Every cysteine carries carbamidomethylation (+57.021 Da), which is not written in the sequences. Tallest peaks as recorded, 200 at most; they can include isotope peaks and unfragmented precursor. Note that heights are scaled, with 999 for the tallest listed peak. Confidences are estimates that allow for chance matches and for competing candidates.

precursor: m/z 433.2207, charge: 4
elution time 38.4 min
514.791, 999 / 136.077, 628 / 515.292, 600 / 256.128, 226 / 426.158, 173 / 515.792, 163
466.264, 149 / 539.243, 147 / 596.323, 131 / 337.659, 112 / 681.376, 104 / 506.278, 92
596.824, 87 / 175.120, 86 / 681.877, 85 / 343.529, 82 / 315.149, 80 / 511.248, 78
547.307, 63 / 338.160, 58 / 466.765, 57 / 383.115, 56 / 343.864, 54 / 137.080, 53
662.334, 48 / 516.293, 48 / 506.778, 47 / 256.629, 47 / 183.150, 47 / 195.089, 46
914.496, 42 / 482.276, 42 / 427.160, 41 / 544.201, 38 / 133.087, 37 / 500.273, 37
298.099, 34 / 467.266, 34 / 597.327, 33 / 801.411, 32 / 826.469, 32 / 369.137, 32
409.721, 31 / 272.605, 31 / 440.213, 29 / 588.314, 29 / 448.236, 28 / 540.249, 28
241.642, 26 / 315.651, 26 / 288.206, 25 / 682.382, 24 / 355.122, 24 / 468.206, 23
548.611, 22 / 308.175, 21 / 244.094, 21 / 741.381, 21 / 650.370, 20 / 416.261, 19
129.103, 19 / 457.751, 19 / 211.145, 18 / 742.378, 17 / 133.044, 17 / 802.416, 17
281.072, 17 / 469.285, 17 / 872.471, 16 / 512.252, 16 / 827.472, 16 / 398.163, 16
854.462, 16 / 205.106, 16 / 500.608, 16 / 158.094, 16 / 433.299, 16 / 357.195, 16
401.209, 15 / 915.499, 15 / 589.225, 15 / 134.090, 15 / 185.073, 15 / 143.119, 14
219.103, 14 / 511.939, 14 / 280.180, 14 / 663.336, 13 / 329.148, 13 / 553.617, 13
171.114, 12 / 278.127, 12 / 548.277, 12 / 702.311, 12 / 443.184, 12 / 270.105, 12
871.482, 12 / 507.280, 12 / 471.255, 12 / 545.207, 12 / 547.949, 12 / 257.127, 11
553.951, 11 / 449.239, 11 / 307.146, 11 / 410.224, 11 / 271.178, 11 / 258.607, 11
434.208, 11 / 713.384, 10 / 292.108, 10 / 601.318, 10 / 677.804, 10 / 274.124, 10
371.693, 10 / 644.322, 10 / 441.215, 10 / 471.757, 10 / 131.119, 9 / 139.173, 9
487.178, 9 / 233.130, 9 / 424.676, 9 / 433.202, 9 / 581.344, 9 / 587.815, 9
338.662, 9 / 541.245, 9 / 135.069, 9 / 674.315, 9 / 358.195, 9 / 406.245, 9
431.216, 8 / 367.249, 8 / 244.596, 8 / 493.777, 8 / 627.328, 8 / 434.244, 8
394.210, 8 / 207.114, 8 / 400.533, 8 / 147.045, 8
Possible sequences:
  ACHGIYPLRDVCIR | 99%
Modifications: only the fixed ones; Monoisotopic mass: 1728.8552 Da; Precursor mass error: -0.9 ppm; Protein: Small ribosomal subunit protein eS1 (LOC113498677, A0A7E5W2S7); Residues: 203-216; Species: Trichoplusia ni; Measured neutral mass: 1728.854 Da
Marked peaks: 175.120 -> y1, 288.206 -> y2, 448.236 -> y3, 547.307 -> y4, 662.334 -> y5, 409.721 -> y6^2+, 466.264 -> y7^2+, 514.791 -> y8^2+, 343.529 -> y8^3+, 596.323 -> y9^2+, 681.376 -> y11^2+, 500.273 -> y12^3+, 553.617 -> y13^3+, 369.137 -> b3, 185.073 -> b3^2+, 426.158 -> b4, 539.243 -> b5, 702.311 -> b6, 158.094 -> y1-17, 271.178 -> y2-17, 644.322 -> y5-18, 801.411 -> y6-17, 401.209 -> y6-17^2+, 914.496 -> y7-17, 457.751 -> y7-17^2+, 506.278 -> y8-17^2+, 587.815 -> y9-17^2+, 398.163 -> a4, 511.248 -> a5, 674.315 -> a6, 143.119 -> internal GI-28, 171.114 -> internal GI, 183.150 -> internal PL-28, 195.089 -> internal HG, 211.145 -> internal PL, 270.105 -> internal CH-28, 274.124 -> internal CI, 298.099 -> internal CH, 308.175 -> internal HGI, 355.122 -> internal CHG, 367.249 -> internal PLR, 468.206 -> internal CHGI, 482.276 -> internal PLRD, 581.344 -> internal PLRDV, 741.381 -> internal PLRDVC, 133.044 -> immonium C(cam), 136.077 -> immonium Y, 137.080 -> immonium Y isotope, 343.864 -> y8^3+ isotope, 410.224 -> y6^2+ isotope, 427.160 -> b4 isotope, 449.239 -> y3 isotope, 466.765 -> y7^2+ isotope, 467.266 -> y7^2+ 2nd isotope, 500.608 -> y12^3+ isotope, 506.778 -> y8-17^2+ isotope, 507.280 -> y8-17^2+ 2nd isotope, 512.252 -> a5 isotope, 515.292 -> y8^2+ isotope, 515.792 -> y8^2+ 2nd isotope, 516.293 -> y8^2+ 3rd isotope, 540.249 -> b5 isotope, 553.951 -> y13^3+ isotope, 596.824 -> y9^2+ isotope, 597.327 -> y9^2+ 2nd isotope, 663.336 -> y5 isotope, 681.877 -> y11^2+ isotope, 682.382 -> y11^2+ 2nd isotope, 742.378 -> internal PLRDVC isotope, 802.416 -> y6-17 isotope, 915.499 -> y7-17 isotope

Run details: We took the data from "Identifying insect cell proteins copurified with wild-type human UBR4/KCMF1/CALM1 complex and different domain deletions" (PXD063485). The sample was sourced from Trichoplusia ni. Conditions of this sample: strain: High Five cells; material: purified recombinant human UBR4/KCMF1/CALM1 complex with copurified insect proteins; extract: HisTrap affinity and size-exclusion purification. Enzyme: trypsin. Spectra were recorded on Orbitrap Exploris 480 using HCD fragmentation.